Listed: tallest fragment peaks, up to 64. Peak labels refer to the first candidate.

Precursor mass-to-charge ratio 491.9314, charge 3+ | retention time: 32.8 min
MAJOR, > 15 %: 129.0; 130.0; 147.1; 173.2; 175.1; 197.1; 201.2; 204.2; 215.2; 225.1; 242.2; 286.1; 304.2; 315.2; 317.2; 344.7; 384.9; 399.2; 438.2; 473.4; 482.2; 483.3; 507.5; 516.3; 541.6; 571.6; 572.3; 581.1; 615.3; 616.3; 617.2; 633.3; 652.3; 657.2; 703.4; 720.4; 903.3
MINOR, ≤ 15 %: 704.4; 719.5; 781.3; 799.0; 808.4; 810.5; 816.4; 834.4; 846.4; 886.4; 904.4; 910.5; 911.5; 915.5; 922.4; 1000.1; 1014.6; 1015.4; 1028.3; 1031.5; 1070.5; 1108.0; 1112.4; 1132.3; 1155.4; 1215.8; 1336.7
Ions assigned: 147.1 -> y1 +K, 204.2 -> y2 +G, 703.4 -> y6, 816.4 -> y7 +I, 903.3 -> y8 +S, 1031.5 -> y9 +Q, 516.3 -> y9(2+), 344.7 -> y9(3+), 581.1 -> y10(2+) +E, 616.3 -> y11(2+) +A, 1028.3 -> b9, 571.6 -> b10(2+) +I, 129.0 -> y1-18, 315.2 -> y3-18, 886.4 -> y8-17, 1014.6 -> y9-17, 225.1 -> b2-18, 215.2 -> a2, 286.1 -> a3 or b5(2+), 572.3 -> y10-17(2+) or y10-18(2+), 704.4 -> y6 iso1, 904.4 -> y8 iso1, 1015.4 -> y9-17 iso1
Candidate: ELAEQSIKEIEGK, 99%
Modified residues: none; Chemical formula: C63H108N16O24; Cleavages seen: 10 of 12; Source protein: Transketolase (tkt.L, Q6PAD4); Protein's organism: Xenopus laevis

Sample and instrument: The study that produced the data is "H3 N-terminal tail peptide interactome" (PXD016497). Material from Xenopus laevis was analysed. Sample conditions: material: egg extract; extract: biotinylated H3.3 N-terminal tail peptide pull-down, streptavidin beads. Digest: trypsin. Run on Orbitrap Fusion, fragmented with HCD. Fragment m/z values are accurate only to about 0.5.